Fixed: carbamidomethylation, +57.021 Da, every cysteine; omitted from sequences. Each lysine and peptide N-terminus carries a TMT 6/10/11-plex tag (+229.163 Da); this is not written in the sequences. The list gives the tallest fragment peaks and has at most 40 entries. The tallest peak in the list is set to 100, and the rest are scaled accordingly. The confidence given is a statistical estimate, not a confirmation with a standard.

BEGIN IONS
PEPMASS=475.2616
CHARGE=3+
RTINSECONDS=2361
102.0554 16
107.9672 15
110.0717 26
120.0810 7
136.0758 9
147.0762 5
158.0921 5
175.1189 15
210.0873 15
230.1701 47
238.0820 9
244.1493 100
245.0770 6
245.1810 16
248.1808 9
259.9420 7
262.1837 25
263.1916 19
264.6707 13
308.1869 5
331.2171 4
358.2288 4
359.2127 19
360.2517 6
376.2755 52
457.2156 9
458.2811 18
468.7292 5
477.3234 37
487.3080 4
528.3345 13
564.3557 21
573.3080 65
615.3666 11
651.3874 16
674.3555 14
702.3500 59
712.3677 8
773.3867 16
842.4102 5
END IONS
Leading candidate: EVDEASSTK (prob. 99%)
Modified residues: only the fixed ones | Monoisotopic mass: 1422.7608 Da | Error: +1.5 ppm | Backbone bonds with an ion: 8 of 8 | Source protein: Protein PRRC2C (Prrc2c, Q3TLH4) | Location: 367-375 | Species: Mus musculus | Precursor neutral mass: 1422.763 Da | Residues whose order the peaks leave open: none
What each peak is: immonium E (102.0554) | cleaved tag (230.1701) | internal DE (245.0770) | a(1) (331.2171) | b(1) (359.2127) | y(1) (376.2755) | b(2) (458.2811) | y(2) (477.3234) | y(3) (564.3557) | b(3) (573.3080) | y(4) (651.3874) | a(4) (674.3555) | b(4) (702.3500) | b(5) (773.3867) | b(6)-H2O (842.4102)

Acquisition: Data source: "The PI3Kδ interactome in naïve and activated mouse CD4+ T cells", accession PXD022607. Species of origin: Mus musculus. Sample conditions: material: CD4+ T cell blasts; extract: streptavidin affinity purification; mixed: p110δ-AviTag vs control pull-down, unstimulated vs TCR-stimulated. For digestion, trypsin was used. How were the spectra acquired? On Q Exactive Plus, using HCD.